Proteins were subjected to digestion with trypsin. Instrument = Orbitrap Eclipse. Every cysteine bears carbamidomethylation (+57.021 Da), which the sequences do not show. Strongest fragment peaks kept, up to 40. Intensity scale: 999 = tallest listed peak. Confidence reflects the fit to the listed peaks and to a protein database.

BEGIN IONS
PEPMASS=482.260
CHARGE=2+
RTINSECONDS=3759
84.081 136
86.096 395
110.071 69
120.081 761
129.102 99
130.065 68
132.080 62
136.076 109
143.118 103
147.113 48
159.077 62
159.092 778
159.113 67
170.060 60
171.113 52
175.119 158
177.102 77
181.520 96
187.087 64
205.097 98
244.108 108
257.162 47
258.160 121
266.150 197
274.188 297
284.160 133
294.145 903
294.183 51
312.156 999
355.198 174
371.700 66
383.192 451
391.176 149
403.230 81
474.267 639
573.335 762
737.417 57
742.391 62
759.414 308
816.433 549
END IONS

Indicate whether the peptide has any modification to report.
No, none to report.

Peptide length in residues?
The peptide is 8 residues long.

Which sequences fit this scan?
FGWVAEVR 90%

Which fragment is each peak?
imm. W at 159.092 | y5 at 573.335 | imm. F at 120.081 | y4 at 474.267 | y7 at 816.433 | y6 at 759.414 | y2 at 274.188 | y1 at 175.119 | b3 at 391.176 | GW internal at 244.108 | VA-CO internal at 143.118 | b2 at 205.097 | y3 at 403.230 | a2 at 177.102 | y6-NH3++ at 371.700 | b2-H2O at 187.087 | y6-NH3 at 742.391 | VA internal at 171.113 | y2-NH3 at 257.162

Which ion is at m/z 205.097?
Peak m/z 205.097 -> b2: the first 2 residues (FG), charge 1+.